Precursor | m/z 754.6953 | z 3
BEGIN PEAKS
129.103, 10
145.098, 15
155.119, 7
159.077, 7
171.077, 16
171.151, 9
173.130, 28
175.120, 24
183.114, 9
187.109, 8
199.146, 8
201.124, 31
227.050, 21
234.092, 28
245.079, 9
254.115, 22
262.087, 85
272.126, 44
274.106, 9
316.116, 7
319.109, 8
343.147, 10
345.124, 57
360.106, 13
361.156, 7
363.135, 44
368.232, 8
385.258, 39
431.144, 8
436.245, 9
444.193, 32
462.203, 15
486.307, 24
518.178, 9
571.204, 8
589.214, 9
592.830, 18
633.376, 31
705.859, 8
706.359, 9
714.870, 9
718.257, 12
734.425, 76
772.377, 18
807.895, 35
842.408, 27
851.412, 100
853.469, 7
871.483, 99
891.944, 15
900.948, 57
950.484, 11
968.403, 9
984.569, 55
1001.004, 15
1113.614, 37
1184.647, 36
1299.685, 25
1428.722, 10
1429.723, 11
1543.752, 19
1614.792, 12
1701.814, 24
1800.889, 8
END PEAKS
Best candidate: TC(cam)TVVSADEDAELHTFTPLR (99%)
Mods: carbamidomethylation on C2; Share of listed intensity explained: 87%; Bonds covered: 17 of 19; Protein match: 116 kDa U5 small nuclear ribonucleoprotein component (LOC113494621, A0A7E5VKK1); Location: 580-599; Species: Trichoplusia ni
Fragment assignments:
mz,ion
175.120,y(1)
385.258,y(3)
486.307,y(4)
633.376,y(5)
734.425,y(6)
871.483,y(7)
436.245,y(7) 2+
984.569,y(8)
1113.614,y(9)
1184.647,y(10)
592.830,y(10) 2+
1299.685,y(11)
1428.722,y(12)
714.870,y(12) 2+
1543.752,y(13)
772.377,y(13) 2+
1614.792,y(14)
807.895,y(14) 2+
1701.814,y(15)
851.412,y(15) 2+
1800.889,y(16)
900.948,y(16) 2+
950.484,y(17) 2+
1001.004,y(18) 2+
262.087,b(2)
363.135,b(3)
462.203,b(4)
368.232,y(3)-NH3
853.469,y(7)-H2O
705.859,y(12)-H2O 2+
842.408,y(15)-H2O 2+
891.944,y(16)-H2O 2+
345.124,b(3)-H2O
444.193,b(4)-H2O
234.092,a(2)
159.077,internal SA
171.151,internal VV-CO
173.130,internal TV-CO
183.114,internal TV-H2O
187.109,internal VS
199.146,internal VV
201.124,internal TV
245.079,internal DE
274.106,internal SAD
316.116,internal ADE
343.147,internal C(cam)TV-H2O
360.106,internal DED
361.156,internal C(cam)TV
431.144,internal ADED
706.359,y(12)-H2O 2+ iso1
1429.723,y(12) iso1

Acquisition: In terms of species, the sample is from Trichoplusia ni. Conditions of this sample: strain: High Five cells; material: purified recombinant human UBR4/KCMF1/CALM1 complex with copurified insect proteins; extract: HisTrap affinity and size-exclusion purification. Digestion was done with trypsin. For these measurements the instrument was Orbitrap Exploris 480 and fragmentation was done by HCD.